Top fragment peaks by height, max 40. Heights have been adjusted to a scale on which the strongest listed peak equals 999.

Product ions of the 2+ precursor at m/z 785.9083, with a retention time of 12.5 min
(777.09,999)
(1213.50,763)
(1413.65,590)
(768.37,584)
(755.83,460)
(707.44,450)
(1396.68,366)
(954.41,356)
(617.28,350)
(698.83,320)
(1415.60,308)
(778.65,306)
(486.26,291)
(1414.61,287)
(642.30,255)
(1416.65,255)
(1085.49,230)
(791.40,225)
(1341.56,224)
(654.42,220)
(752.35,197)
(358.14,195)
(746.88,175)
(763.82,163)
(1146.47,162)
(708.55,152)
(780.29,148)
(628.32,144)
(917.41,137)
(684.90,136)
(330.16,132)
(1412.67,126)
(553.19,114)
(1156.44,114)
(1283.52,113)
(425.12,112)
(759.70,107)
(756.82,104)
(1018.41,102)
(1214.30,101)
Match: [TMT6plex]-QGAMYHTQHLR - 0.99
Molecular formula: C65[13C]4H108N21[15N]O18S; Theoretical neutral mass: 1569.8037 Da; Precursor mass error: -1.1 ppm; Order not shown by the fragments: none
Matched peaks:
- 330.16: a1
- 358.14: b1
- 425.12: y3
- 486.26: b3
- 553.19: y4
- 617.28: b4
- 642.30: b9^2+
- 654.42: y5
- 698.83: b10^2+
- 752.35: a5
- 777.09: prec-H2O^2+
- 780.29: b5
- 791.40: y6
- 917.41: b6
- 954.41: y7
- 1018.41: b7
- 1085.49: y8
- 1146.47: b8
- 1156.44: y9
- 1213.50: y10
- 1283.52: b9
- 1396.68: b10

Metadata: Taxon: Homo sapiens. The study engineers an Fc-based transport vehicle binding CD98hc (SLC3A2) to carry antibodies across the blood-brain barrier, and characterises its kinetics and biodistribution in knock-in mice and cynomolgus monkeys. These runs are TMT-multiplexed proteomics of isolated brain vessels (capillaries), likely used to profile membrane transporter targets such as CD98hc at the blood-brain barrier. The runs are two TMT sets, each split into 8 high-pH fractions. Protease for the digest: trypsin. Instrument and fragmentation method: Orbitrap Fusion, CID. Fragments were measured at unit resolution, so match them within 0.5 m/z.